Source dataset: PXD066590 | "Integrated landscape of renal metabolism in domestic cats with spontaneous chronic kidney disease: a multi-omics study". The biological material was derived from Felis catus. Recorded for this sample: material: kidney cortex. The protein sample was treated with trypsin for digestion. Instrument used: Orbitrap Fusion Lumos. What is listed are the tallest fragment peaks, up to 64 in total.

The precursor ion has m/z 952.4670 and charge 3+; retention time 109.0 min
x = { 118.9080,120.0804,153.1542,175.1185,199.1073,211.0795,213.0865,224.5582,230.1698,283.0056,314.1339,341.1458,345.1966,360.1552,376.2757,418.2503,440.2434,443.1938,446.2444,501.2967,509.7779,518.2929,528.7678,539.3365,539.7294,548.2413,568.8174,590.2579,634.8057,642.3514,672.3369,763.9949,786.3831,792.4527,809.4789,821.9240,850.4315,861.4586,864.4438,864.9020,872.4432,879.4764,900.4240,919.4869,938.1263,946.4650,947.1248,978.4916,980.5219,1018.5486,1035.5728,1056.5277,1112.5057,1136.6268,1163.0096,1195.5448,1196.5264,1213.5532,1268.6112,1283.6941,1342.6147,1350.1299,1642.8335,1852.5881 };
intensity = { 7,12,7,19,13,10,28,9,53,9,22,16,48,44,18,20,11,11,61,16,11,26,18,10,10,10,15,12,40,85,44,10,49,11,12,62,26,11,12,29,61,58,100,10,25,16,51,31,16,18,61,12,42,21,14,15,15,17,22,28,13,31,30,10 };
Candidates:
* (tmt)-DTPENNPDTPFDFTPENYK(tmt)R (99%)
PTMs: a TMT 6/10/11-plex tag on the N-terminus and a TMT 6/10/11-plex tag on K19
Molecular formula: C121[13C]8H189N29[15N]2O42
Theoretical neutral mass: 2854.3815 Da
Bonds covered: 12 of 19
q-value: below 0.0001
Source protein: NADH dehydrogenase [ubiquinone] flavoprotein 2, mitochondrial (NDUFV2, A0ABI7W9K3)
Location: 43-62
Species: Felis catus
Order not fixed by the main ion series: P3-E4, P7-D8, P10-D12, P15-E16, N17-K19
Fragment ions:
ion	m/z
imm F	120.0804
y(1)	175.1185
int TP	199.1073
int PD	213.0865
intact tag	230.1698
int PDT	314.1339
int PEN	341.1458
b(1)	345.1966
int PFD	360.1552
a(2)	418.2503
b(2)	446.2444
y(6)-NH3(2+)	509.7779
y(6)(2+)	518.2929
y(7)(2+)	568.8174
y(8)(2+)	642.3514
b(4)	672.3369
b(5)	786.3831
y(4)-NH3	792.4527
y(4)	809.4789
y(11)(2+)	821.9240
y(12)(2+)	872.4432
b(6)	900.4240
precursor-H2O(3+)	946.4650
y(14)(2+)	978.4916
y(6)-NH3	1018.5486
y(6)	1035.5728
b(8)	1112.5057
y(7)	1136.6268
b(9)-H2O	1195.5448
b(9)-NH3	1196.5264
b(9)	1213.5532
y(8)	1283.6941
y(11)	1642.8335